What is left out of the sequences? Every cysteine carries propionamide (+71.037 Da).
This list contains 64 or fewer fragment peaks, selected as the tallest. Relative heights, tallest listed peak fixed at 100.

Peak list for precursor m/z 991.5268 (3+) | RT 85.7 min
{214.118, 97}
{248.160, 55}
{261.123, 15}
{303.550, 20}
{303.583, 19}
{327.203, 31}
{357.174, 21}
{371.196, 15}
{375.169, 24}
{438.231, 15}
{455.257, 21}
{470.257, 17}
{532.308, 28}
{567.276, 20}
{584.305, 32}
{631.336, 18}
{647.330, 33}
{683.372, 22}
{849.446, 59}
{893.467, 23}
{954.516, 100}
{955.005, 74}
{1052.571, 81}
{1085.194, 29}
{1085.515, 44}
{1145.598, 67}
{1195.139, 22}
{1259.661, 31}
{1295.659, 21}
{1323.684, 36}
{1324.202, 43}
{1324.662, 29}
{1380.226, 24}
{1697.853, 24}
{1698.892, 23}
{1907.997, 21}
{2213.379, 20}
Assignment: NVLGAEVGEPVPLPEHGVSVVFVN(+0.98)LGNTK - 75%; alternatively NVLGAEVGEPVPLPEHGVSVVFVNLGN(+0.98)TK - 15%
Protein's organism: Bos taurus; Neutral mass: 2971.559 Da
Peak identities, taking the likeliest candidate: 214.118 = b2; 248.160 = y2; 327.203 = b3; 357.174 = int GAEV; 438.231 = b5-NH3; 455.257 = b5; 532.308 = y5; 567.276 = b6-NH3; 584.305 = b6; 647.330 = y6; 683.372 = b7; 849.446 = y16^2; 893.467 = y8; 954.516 = y18^2; 1052.571 = y20^2; 1145.598 = y22^2; 1195.139 = y23^2; 1259.661 = y24^2; 1323.684 = y26^2; 1380.226 = y27^2; 1697.853 = y16; 1907.997 = y18

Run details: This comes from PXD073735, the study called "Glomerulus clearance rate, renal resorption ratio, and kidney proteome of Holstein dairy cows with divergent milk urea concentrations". Sample species: Bos taurus. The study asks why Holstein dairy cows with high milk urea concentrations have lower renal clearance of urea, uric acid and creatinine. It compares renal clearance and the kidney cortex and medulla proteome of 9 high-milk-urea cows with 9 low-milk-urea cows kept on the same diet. Experimental condition: strain: German Holstein; material: kidney cortex and medulla; medium: total mixed ration, 15% crude protein. Digestion of the proteins employed trypsin. These spectra were measured on Q Exactive HF.